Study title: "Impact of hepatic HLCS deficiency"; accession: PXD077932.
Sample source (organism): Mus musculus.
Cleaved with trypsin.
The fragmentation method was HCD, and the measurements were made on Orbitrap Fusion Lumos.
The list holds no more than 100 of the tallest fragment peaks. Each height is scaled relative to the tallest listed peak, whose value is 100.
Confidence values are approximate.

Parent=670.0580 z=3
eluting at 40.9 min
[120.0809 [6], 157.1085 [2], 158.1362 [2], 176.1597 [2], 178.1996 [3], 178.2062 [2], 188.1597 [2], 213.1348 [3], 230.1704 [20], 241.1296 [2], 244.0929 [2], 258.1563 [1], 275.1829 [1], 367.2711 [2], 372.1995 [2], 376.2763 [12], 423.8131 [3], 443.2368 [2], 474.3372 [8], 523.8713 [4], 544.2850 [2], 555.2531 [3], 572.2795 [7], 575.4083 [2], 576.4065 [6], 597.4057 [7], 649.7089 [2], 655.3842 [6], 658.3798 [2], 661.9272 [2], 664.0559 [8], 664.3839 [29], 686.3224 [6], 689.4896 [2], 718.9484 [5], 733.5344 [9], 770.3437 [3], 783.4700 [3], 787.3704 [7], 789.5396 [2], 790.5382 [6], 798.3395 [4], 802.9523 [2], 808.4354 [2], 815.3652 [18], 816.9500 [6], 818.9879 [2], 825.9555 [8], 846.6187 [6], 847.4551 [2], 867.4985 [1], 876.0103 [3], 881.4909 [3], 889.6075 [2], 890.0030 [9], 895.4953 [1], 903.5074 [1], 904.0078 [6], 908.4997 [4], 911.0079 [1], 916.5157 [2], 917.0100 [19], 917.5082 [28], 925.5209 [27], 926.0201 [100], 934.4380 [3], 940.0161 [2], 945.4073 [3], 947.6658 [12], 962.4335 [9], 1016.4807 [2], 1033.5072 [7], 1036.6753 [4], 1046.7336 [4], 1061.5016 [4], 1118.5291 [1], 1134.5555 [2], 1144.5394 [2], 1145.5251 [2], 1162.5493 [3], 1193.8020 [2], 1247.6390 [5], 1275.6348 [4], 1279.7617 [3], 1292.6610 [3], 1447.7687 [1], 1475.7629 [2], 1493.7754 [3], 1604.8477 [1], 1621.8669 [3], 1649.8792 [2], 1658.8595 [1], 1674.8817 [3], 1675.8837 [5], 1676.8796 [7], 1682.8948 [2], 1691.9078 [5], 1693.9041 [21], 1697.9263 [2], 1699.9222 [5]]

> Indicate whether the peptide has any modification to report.
Yes, this peptide carries a TMT 6/10/11-plex tag on K12 and a TMT 6/10/11-plex tag on K13.

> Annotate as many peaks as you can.
120.0809 → F immonium
230.1704 → whole tag
241.1296 → b2-NH3
258.1563 → b2
367.2711 → y2²⁺
372.1995 → b3
376.2763 → y1
423.8131 → y3²⁺
443.2368 → b4
474.3372 → y4²⁺
523.8713 → y5²⁺
544.2850 → a5
555.2531 → b5-NH3
572.2795 → b5
597.4057 → y6²⁺
661.9272 → y7²⁺
664.0559 → parent-H2O³⁺
664.3839 → parent-NH3³⁺
686.3224 → b6
718.9484 → y8²⁺
733.5344 → y2
783.4700 → y9²⁺
787.3704 → a7
798.3395 → b7-NH3
808.4354 → b12-NH3²⁺
815.3652 → b7
816.9500 → b12²⁺
818.9879 → y10²⁺
846.6187 → y3
867.4985 → y11-NH3²⁺
876.0103 → y11²⁺
934.4380 → a8
945.4073 → b8-NH3
947.6658 → y4
962.4335 → b8
1033.5072 → a9
1046.7336 → y5
1061.5016 → b9
1134.5555 → a10
1144.5394 → b10-H2O
1145.5251 → b10-NH3
1162.5493 → b10
1193.8020 → y6
1247.6390 → a11
1275.6348 → b11

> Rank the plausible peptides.
RTNAENEFVTIK[TMT6plex]K[TMT6plex] (99%)

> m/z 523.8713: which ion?
m/z 523.8713: y5²⁺, the last 5 residues (VTIKK), charge 2+.

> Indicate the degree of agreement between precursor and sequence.
The deviation from the calculated m/z of 670.0579 is +0.1 ppm.

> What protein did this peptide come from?
Keratin, type II cytoskeletal 1 (Krt1, P04104), residues 285 to 297; it is shared, with other genes numbering 1.